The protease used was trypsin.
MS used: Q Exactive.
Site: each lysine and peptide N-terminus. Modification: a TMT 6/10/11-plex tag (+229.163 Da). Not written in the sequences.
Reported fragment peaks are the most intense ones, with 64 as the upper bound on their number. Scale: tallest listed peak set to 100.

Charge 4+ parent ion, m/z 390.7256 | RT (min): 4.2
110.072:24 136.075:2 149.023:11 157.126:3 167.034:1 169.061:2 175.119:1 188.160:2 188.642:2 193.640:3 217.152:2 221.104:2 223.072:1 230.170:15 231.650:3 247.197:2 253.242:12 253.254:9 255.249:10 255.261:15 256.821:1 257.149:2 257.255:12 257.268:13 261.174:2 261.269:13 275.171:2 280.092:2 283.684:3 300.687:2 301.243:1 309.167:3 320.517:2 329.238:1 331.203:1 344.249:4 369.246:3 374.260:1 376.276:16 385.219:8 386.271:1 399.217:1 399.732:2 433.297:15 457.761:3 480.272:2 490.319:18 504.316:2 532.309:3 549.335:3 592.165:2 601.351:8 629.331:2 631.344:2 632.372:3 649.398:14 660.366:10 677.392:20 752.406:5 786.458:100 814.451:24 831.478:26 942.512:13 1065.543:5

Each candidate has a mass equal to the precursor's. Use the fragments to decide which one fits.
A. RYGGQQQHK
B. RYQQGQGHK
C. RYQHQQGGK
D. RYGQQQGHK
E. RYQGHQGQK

C, i.e. RYQHQQGGK.

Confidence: firm
Fragment annotation: y1 = 376.276 | y1^2 = 188.642 | y2 = 433.297 | y2^2 = 217.152 | y3 = 490.319 | b1 = 386.271 | b1^2 = 193.640 | b2 = 549.335 | b2^2 = 275.171 | b3 = 677.392 | b4 = 814.451 | b5 = 942.512 | y4-17 = 601.351 | b2-17 = 532.309 | b3-17 = 660.366 | b4-17^2 = 399.217 | a3 = 649.398 | a4 = 786.458 | imm. H = 110.072 | imm. Y = 136.075 | intact tag = 230.170